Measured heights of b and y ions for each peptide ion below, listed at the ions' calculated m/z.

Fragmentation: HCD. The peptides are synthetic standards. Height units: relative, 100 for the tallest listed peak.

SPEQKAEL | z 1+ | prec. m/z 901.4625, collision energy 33
185.092 35 b2
314.135 62 b3
442.193 65 b4
460.277 64 y4
570.288 40 b5
588.335 24 y5
641.325 100 b6
770.368 67 b7

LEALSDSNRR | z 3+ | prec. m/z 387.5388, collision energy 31
175.119 12 y1
243.134 12 b2
266.651 24 y4^2
367.681 9 y6^2
424.223 20 y7^2
459.741 100 y8^2
524.263 60 y9^2
734.354 4 y6

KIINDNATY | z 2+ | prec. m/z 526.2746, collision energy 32
182.081 100 y1
242.186 8 b2
283.129 37 y2
292.674 1 b5^2
349.695 5 b6^2
355.270 14 b3
385.214 6 b7^2
435.738 4 b8^2
469.313 3 b4
584.340 10 b5
698.383 17 b6
769.420 28 b7
870.468 11 b8

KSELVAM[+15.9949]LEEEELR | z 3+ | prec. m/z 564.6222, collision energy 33
173.092 1 b3^2
175.119 47 y1
216.134 3 b2
279.168 3 b5^2
288.203 34 y2
314.687 14 b6^2
345.177 4 b3
388.205 30 b7^2
417.246 16 y3
444.747 2 b8^2
458.261 13 b4
532.750 3 y8^2
546.288 41 y4
557.329 36 b5
628.366 79 b6
675.331 100 y5
775.402 46 b7
804.373 59 y6
888.486 12 b8
917.457 45 y7
1064.493 2 y8

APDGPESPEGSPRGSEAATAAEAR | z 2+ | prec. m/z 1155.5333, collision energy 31
175.119 5 y1
246.156 14 y2
517.273 1 y5
654.273 2 b7
715.853 6 y15^2
760.395 3 y8
828.900 3 y17^2
872.416 14 y18^2
880.368 3 b9
976.469 1 y10
985.464 2 y20^2
1013.975 100 y21^2
1033.491 3 y11
1071.488 22 y22^2
1430.698 2 y15

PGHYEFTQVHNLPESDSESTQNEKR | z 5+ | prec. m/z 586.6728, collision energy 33
155.081 8 b2
175.119 32 y1
228.106 4 b4^2
292.140 25 b3
292.627 18 b5^2
303.214 27 y2
337.683 5 y5^2
366.161 10 b6^2
388.206 14 y6^2
399.521 7 b10^3
416.685 6 b7^2
431.723 55 y7^2
437.535 36 b11^3
455.204 10 b4
475.230 8 b12^3
480.714 7 b8^2
496.244 24 y8^2
502.894 12 y13^3
539.760 65 y9^2
546.299 30 y4
584.246 20 b5
597.273 29 y10^2
598.778 27 b10^2
624.289 12 y16^3
640.789 44 y11^2
655.799 100 b11^2
657.312 19 y17^3
674.358 30 y5
705.311 18 y12^2
712.341 83 b12^2
731.315 9 b6
753.837 30 y13^2
775.406 25 y6
825.389 13 b14^2
832.362 7 b7
862.438 36 y7
960.421 9 b8
991.480 6 y8
1059.489 10 b9
1078.512 8 y9

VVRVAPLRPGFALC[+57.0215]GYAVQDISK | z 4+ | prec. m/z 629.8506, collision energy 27
147.113 4 y1
234.145 7 y2
345.195 7 y6^2
347.229 5 y3
380.714 4 y7^2
446.298 4 b8^2
459.622 2 b13^3
462.245 11 y8^2
462.256 11 y4
490.756 2 y9^2
570.771 8 y10^2
590.314 31 y5
596.869 10 b11^2
632.388 62 b12^2
688.930 68 b13^2
760.420 54 y7
768.945 22 b14^2
797.456 100 b15^2
806.442 5 y22^3
878.988 32 b16^2
914.506 24 b17^2
923.483 10 y8
964.040 3 b18^2
980.505 19 y9
1140.535 4 y10